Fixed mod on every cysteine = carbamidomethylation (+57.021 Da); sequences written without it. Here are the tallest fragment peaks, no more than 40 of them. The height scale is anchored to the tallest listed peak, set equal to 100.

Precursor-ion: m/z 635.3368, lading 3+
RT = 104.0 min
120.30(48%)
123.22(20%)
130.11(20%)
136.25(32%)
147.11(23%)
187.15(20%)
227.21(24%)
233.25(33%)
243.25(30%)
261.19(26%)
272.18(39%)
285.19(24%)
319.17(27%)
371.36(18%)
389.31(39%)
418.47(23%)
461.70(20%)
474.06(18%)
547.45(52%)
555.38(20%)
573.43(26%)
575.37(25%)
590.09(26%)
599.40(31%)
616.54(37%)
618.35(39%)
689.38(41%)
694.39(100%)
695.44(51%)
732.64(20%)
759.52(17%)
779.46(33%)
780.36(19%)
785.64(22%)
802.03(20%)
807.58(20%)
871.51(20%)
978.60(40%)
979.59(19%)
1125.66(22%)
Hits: {"FIQYNIFGNIFEVTAK": "99%"}
Calculated mass: 1902.9880 Da
Explained intensity: 57%
Protein match: Mitogen-activated protein kinase 6 (MPK6, Q39026)
Location: 46-61
Observed mass: 1902.989 Da
Matched peaks:
- y6, 694.39
- y5, 547.45
- y6 M+1, 695.44
- imm(F), 120.30
- y9, 978.60
- b3, 389.31
- b6, 779.46
- a2, 233.25
- imm(Y), 136.25
- b2-H2O, 243.25
- y3, 319.17
- b2, 261.19
- y4, 418.47
- y1, 147.11
- y10, 1125.66
- y7, 807.58
- y8²⁺, 461.70
- y1-NH3, 130.11
- y9 M+1, 979.59
- b6 M+1, 780.36

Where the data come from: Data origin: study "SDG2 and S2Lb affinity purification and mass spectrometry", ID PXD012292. The biological source of the sample is Arabidopsis thaliana. Anti-GFP or anti-MYC trap immunoprecipitation from 10-day-old seedlings in modified RIPA buffer; single SDS-PAGE gel slice, in-gel trypsin/LysC digestion; nanoLC C18 100-min gradient on Orbitrap Fusion, HCD MS/MS in ion trap. Sample details: material: seedlings; time: 10 days old. Digestion of the proteins employed trypsin. The instrument in this experiment was Orbitrap Fusion. Expect fragment mass errors of up to 0.5 m/z.